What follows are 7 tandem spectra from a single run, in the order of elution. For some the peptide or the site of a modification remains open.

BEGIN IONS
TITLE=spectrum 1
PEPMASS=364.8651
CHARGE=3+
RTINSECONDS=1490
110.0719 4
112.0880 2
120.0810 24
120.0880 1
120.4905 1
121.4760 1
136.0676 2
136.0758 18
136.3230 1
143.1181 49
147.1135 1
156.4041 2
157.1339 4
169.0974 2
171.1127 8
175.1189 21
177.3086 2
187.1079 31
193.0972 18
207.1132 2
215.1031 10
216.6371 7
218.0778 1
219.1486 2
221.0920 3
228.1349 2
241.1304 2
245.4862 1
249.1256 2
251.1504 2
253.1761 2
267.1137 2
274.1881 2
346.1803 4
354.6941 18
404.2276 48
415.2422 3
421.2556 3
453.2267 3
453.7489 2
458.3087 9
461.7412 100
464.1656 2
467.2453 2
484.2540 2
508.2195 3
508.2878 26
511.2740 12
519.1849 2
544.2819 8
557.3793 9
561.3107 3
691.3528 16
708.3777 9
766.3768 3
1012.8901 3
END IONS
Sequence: AVDVFETRR
Match confidence: 0.99
Calculated monoisotopic mass: 1091.5724 Da
Precursor mass error: +1.0 ppm
Intensity explained: 72%
Protein match: Nucleoporin p58/p45 (NUP58, Q9BVL2)
What each peak is: 112.09 is Imm-R-NH3; 120.08 is Imm-F; 143.12 is a2+; 171.11 is b2+; 175.12 is y1+; 187.11 is VD-CO internal; 215.10 is VD internal; 216.64 is y3++; 346.18 is y5-NH3++; 354.69 is y5++; 404.23 is y6++; 415.24 is y3-NH3+; 453.23 is y7-NH3++; 461.74 is y7++; 511.27 is y8++; 544.28 is y4-NH3+; 561.31 is y4+; 691.35 is y5-NH3+; 708.38 is y5+

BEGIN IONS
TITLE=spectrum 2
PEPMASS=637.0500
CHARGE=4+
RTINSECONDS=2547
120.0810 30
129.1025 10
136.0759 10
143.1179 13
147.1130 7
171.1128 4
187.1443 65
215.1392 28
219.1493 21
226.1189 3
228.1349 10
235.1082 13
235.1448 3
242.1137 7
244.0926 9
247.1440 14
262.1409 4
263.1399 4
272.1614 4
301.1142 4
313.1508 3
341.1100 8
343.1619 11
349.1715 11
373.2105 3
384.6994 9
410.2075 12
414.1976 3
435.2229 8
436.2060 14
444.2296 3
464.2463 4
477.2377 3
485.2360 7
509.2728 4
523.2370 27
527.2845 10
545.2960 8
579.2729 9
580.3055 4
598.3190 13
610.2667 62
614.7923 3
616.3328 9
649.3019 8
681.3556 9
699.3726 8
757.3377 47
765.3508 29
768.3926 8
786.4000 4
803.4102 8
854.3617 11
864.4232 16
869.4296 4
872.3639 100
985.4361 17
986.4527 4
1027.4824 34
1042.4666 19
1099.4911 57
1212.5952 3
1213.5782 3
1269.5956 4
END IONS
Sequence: TLGTTAATSTAGNEGLGGIDFSSSSDK
Match confidence: 0.90
Calculated monoisotopic mass: 2544.1827 Da
Precursor mass error: -4.6 ppm
Intensity explained: 75%
Protein match: Nucleoporin p58/p45 (NUP58, Q9BVL2)
What each peak is: 120.08 is Imm-F; 129.10 is y1-H2O+; 143.12 is LG-CO internal; 147.11 is y1+; 171.11 is LG internal; 187.14 is a2+; 215.14 is b2+; 228.13 is GLG internal; 235.11 is FS internal; 244.09 is NE internal; 262.14 is y2+; 272.16 is b3+; 301.11 is GNE internal; 343.16 is GGID internal; 349.17 is y3+; 373.21 is b4+; 414.20 is NEGL internal; 436.21 is y4+; 523.24 is y5+; 527.28 is b6-H2O+; 545.30 is b6+; 598.32 is b7-H2O+; 610.27 is y6+; 616.33 is b7+; 699.37 is b8-H2O+; 757.34 is y7+; 786.40 is b9-H2O+; 854.36 is y8-H2O+; 872.36 is y8+; 985.44 is y9+; 1027.48 is y22-H2O++; 1042.47 is y10+; 1099.49 is y11+; 1212.60 is y12+; 1213.58 is y26-H2O++; 1269.60 is y13+

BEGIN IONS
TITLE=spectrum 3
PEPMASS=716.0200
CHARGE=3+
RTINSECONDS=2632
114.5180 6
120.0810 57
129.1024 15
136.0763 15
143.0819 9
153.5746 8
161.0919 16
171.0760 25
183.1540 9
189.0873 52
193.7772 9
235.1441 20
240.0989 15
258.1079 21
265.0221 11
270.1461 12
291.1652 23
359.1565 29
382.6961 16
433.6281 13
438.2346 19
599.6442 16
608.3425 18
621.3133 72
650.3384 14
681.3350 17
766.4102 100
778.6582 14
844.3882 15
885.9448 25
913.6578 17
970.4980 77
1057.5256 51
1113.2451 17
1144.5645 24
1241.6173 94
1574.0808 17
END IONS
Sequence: STSTPATTSAPSSGFGTGLFGSK
Match confidence: 0.90
Calculated monoisotopic mass: 2145.0226 Da
Precursor mass error: +7.3 ppm
Intensity explained: 71%
Protein match: Nucleoporin p58/p45 (NUP58, Q9BVL2)
What each peak is: 120.08 is Imm-F; 129.10 is y1-H2O+; 161.09 is a2+; 171.08 is b2-H2O+; 189.09 is b2+; 258.11 is b3-H2O+; 270.15 is TPA internal; 291.17 is y3+; 359.16 is b4-H2O+; 438.23 is y4+; 608.34 is y6+; 621.31 is y13++; 766.41 is y8+; 970.50 is y10+; 1057.53 is y11+; 1144.56 is y12+; 1241.62 is y13+

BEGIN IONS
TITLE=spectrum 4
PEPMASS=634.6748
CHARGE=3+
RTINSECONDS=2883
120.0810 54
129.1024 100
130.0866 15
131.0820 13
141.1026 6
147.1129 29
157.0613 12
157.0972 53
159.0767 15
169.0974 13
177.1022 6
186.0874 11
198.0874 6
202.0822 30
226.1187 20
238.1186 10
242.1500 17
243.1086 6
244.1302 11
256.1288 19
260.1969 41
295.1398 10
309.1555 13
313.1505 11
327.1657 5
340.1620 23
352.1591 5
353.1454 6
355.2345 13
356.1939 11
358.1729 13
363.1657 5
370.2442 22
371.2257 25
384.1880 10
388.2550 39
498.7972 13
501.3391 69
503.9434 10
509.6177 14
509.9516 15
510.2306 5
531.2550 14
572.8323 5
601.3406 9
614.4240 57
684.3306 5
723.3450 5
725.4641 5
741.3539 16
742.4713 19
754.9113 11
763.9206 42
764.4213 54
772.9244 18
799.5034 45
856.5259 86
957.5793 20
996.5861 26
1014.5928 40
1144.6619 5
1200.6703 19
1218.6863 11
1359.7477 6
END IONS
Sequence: GVSNPASAGFGTGGQLLQLK
Match confidence: 0.99
Calculated monoisotopic mass: 1901.0007 Da
Precursor mass error: +1.0 ppm
Intensity explained: 87%
Protein match: Nucleoporin p58/p45 (NUP58, Q9BVL2)
What each peak is: 120.08 is Imm-F; 129.10 is a2+; 130.09 is y1-NH3+; 131.08 is AS-CO internal; 141.10 is PA-CO internal; 147.11 is y1+; 157.10 is b2+; 159.08 is AS internal; 169.10 is PA internal; 186.09 is GQ internal; 202.08 is SN internal; 226.12 is b3-H2O+; 238.12 is PAS-H2O internal; 242.15 is QL internal; 243.11 is GGQ internal; 244.13 is b3+; 256.13 is PAS internal; 260.20 is y2+; 327.17 is PASA internal; 340.16 is b4-H2O+; 355.23 is QLL internal; 356.19 is GGQL internal; 358.17 is b4+; 363.17 is SAGF internal; 370.24 is y3-H2O+; 371.23 is y3-NH3+; 384.19 is PASAG internal; 388.26 is y3+; 498.80 is y10-H2O++; 501.34 is y4+; 531.26 is PASAGF internal; 614.42 is y5+; 684.33 is b8+; 723.35 is b9-H2O+; 741.35 is b9+; 763.92 is y16-H2O++; 764.42 is y16-H2O++ isotope; 772.92 is y16++; 799.50 is y7+; 856.53 is y8+; 957.58 is y9+; 996.59 is y10-H2O+; 1014.59 is y10+; 1200.67 is y12-H2O+; 1218.69 is y12+

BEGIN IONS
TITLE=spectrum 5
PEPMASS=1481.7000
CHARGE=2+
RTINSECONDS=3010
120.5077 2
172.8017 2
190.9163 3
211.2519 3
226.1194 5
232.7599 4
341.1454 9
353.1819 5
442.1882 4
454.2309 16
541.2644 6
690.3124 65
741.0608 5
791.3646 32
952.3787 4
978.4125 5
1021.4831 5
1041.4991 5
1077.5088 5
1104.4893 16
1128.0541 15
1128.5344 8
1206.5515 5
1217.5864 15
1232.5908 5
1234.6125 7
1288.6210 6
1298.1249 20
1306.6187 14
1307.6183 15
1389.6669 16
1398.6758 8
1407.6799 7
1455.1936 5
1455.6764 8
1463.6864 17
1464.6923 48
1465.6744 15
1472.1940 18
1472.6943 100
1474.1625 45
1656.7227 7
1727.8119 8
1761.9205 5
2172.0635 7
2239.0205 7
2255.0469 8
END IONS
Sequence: QQIEELEN(deam)HLATQANNSHITPQDLSM
Match confidence: 0.60
Alternative assignments: QQ(deam)IEELENHLATQANNSHITPQDLSM (0.15); Q(deam)QIEELENHLATQANNSHITPQDLSM (0.15)
Protein match: Nucleoporin p58/p45 (NUP58, Q9BVL2)
What each peak is for the first candidate: 226.12 is PQ internal; 341.15 is PQD internal; 353.18 is b3-NH3+; 454.23 is PQDL internal; 541.26 is PQDLS internal; 690.31 is y6+; 791.36 is y7+; 1021.48 is b18-NH3++; 1041.50 is y9+; 1077.51 is b19-H2O++; 1104.49 is b9-H2O+; 1128.05 is b20-H2O++; 1128.53 is y10+; 1217.59 is b10-H2O+; 1232.59 is y22++; 1288.62 is b11-H2O+; 1298.12 is b23-H2O++; 1306.62 is b11+; 1307.62 is b11+ isotope; 1389.67 is b12-H2O+; 1398.68 is b25-NH3++; 1407.68 is b12+; 1472.69 is parent-H2O++; 1727.81 is y16+; 2172.06 is b19+; 2255.05 is b20-H2O+

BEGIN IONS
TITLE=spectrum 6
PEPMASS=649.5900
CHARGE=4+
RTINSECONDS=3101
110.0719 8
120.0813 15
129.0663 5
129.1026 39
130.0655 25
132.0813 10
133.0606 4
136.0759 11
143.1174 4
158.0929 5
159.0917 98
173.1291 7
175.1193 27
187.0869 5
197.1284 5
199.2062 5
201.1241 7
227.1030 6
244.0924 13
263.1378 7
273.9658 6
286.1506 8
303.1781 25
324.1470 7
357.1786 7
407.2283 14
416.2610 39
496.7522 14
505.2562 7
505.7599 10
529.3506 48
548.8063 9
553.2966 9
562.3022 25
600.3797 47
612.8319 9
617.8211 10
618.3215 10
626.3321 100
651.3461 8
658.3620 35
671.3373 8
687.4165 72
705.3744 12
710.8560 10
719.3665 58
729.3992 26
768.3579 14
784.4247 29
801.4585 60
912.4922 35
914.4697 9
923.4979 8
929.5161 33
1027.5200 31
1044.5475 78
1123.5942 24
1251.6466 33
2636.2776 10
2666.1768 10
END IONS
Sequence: KILNAHMDSLQWIDQNSALLQR via the M+1 peak
Match confidence: 0.90
Calculated monoisotopic mass: 2593.3435 Da
Intensity explained: 75%
Protein match: Nuclear pore glycoprotein p62 (NUP62, P37198)
What each peak is: 110.07 is Imm-H; 158.09 is y1-NH3+; 159.09 is Imm-W; 173.13 is SL-CO internal; 175.12 is y1+; 201.12 is SL internal; 244.09 is DQ internal; 286.15 is y2-NH3+; 303.18 is y2+; 357.18 is IDQ internal; 416.26 is y3+; 496.75 is b9-H2O++; 505.76 is b9++; 529.35 is y4+; 553.30 is b10-H2O++; 562.30 is b10++; 600.38 is y5+; 617.82 is b11-NH3++; 618.32 is b11-NH3++ isotope; 626.33 is b11++; 687.42 is y6+; 710.86 is b12-NH3++; 719.37 is b12++; 784.42 is y7-NH3+; 801.46 is y7+; 912.49 is y8-NH3+; 929.52 is y8+; 1027.52 is y9-NH3+; 1044.55 is y9+; 1123.59 is b10+; 1251.65 is b11+

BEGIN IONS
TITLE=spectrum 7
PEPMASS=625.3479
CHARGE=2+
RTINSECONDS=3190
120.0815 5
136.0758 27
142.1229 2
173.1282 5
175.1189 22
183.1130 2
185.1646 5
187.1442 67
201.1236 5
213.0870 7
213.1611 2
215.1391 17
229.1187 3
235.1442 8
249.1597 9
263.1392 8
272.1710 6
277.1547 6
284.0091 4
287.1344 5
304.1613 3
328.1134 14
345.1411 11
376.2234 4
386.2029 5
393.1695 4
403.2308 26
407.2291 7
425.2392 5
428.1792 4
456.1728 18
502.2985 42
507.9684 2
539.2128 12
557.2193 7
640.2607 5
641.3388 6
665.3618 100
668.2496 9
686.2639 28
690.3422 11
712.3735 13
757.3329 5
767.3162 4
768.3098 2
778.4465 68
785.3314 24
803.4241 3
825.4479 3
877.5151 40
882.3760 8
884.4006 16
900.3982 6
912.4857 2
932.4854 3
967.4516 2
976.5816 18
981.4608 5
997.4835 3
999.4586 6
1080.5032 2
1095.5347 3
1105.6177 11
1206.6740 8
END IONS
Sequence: (carb)-TEVVIYVVER
Match confidence: 0.90
Calculated monoisotopic mass: 1248.6714 Da
Precursor mass error: +7.9 ppm
Intensity explained: 52%
Protein match: Nucleoporin p54 (NUP54, Q7Z3B4)
What each peak is: 136.08 is Imm-Y; 175.12 is y1+; 185.16 is VI-CO internal; 201.12 is EV-CO internal; 213.16 is VI internal; 229.12 is EV internal; 235.14 is YV-CO internal; 249.16 is IY-CO internal; 263.14 is YV internal; 277.15 is IY internal; 287.13 is y2-NH3+; 304.16 is y2+; 376.22 is VIY internal; 386.20 is y3-NH3+; 403.23 is y3+; 502.30 is y4+; 665.36 is y5+; 778.45 is y6+; 877.52 is y7+; 976.58 is y8+; 1105.62 is y9+

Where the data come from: The specimen is from Homo sapiens. Fragmentation type: HCD.